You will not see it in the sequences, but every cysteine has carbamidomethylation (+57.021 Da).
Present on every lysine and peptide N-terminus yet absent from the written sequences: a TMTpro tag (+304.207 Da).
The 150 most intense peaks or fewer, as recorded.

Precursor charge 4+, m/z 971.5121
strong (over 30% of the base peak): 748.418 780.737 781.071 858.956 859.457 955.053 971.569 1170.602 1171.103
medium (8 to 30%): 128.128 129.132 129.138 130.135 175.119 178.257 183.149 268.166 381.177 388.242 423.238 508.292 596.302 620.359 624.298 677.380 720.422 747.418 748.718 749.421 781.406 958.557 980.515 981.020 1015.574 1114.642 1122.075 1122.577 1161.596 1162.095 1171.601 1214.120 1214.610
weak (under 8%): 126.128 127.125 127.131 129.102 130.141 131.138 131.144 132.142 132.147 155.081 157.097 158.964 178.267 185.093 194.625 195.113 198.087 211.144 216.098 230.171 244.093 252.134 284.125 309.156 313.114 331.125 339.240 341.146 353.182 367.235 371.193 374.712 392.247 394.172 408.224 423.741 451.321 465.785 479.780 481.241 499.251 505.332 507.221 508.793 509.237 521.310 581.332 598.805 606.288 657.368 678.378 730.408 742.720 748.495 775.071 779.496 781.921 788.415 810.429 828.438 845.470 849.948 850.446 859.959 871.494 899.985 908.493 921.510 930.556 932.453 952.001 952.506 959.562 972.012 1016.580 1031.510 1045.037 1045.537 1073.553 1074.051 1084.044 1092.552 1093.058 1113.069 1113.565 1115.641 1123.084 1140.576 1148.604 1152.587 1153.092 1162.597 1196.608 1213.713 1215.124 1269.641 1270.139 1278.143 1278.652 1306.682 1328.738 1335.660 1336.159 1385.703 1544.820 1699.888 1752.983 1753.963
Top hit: SLDGAPIGVVDQSPPGEGSVPGPGVISYTTIQDGRR, probability 99%
Mods: only the fixed ones
Monoisotopic mass: 3882.0084 Da
Error: +2.8 ppm
Bonds covered: 26 of 35
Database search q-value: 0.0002
Protein match: Band 4.1-like protein 2 (Epb41l2, O70318)
Location: 543-578
Protein's organism: Mus musculus
Fragment ions:
175.12	y1 +R
388.24	y3 +GR
194.63	y3^2
423.24	y7^2
1196.61	y10 +SYT
598.81	y10^2
781.92	y14^2
810.43	y15^2 +G
858.96	y16^2 +P
908.49	y17^2 +V
952.00	y18^2 +S
980.52	y19^2 +G
1045.04	y20^2 +E
1073.55	y21^2 +G
1122.08	y22^2 +P
1170.60	y23^2 +P
780.74	y23^3
1214.12	y24^2 +S
1278.14	y25^2 +Q
1335.66	y26^2 +D
392.25	b1 +S
505.33	b2 +L
620.36	b3 +D
677.38	b4 +G
748.42	b5 +A
845.47	b6 +P
958.56	b7 +I
1015.57	b8 +G
1114.64	b9 +V
1213.71	b10 +V
1328.74	b11 +D
828.44	y7-17
1092.55	y9-17
1544.82	y14-18
1699.89	y16-17
849.95	y16-18^2
850.45	y16-17^2
899.99	y17-17^2
1113.07	y22-18^2
1161.60	y23-18^2
1269.64	y25-17^2
730.41	b5-18
720.42	a5
930.56	a7
129.10	GV-28 internal
155.08	PG internal
157.10	GV internal
183.15	PI-28 internal
185.09	SP internal
195.11	PP internal
198.09	QS-18 internal
211.14	PI internal
216.10	QS internal
244.09	DQ internal
252.13	PPG internal
268.17	PIG internal
284.13	PGE internal
309.16	PGPG internal
313.11	DQS-18 internal
331.13	DQS internal
341.15	DGAP internal
367.24	PIGV internal
371.19	GVVD internal
381.18	PPGE internal
408.22	PGPGV internal
521.31	PGPGVI internal
581.33	PIGVVD internal
126.13	reporter ion
127.13	reporter ion
127.13	reporter ion
128.13	reporter ion
129.13	reporter ion
129.14	reporter ion
130.14	reporter ion
130.14	reporter ion
131.14	reporter ion
131.14	reporter ion
132.14	reporter ion
132.15	reporter ion
423.74	y7^2 iso1
678.38	b4 iso1
749.42	b5 iso1
781.07	y23^3 iso1
781.41	y23^3 iso2
859.46	y16^2 iso1
859.96	y16^2 iso2
952.51	y18^2 iso1
959.56	b7 iso1
981.02	y19^2 iso1
1016.58	b8 iso1
1045.54	y20^2 iso1
1074.05	y21^2 iso1
1113.57	y22-18^2 iso1
1115.64	b9 iso1
1122.58	y22^2 iso1
1123.08	y22^2 iso2
1162.10	y23-18^2 iso1
1162.60	y23-18^2 iso2
1171.10	y23^2 iso1
1171.60	y23^2 iso2
1270.14	y25-17^2 iso1
1278.65	y25^2 iso1
1336.16	y26^2 iso1

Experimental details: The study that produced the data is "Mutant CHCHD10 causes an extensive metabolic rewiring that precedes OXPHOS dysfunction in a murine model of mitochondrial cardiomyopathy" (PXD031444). The sample was obtained from Mus musculus. Cleaved with trypsin. Tandem mass spectra were obtained on Orbitrap Fusion Lumos by means of HCD fragmentation.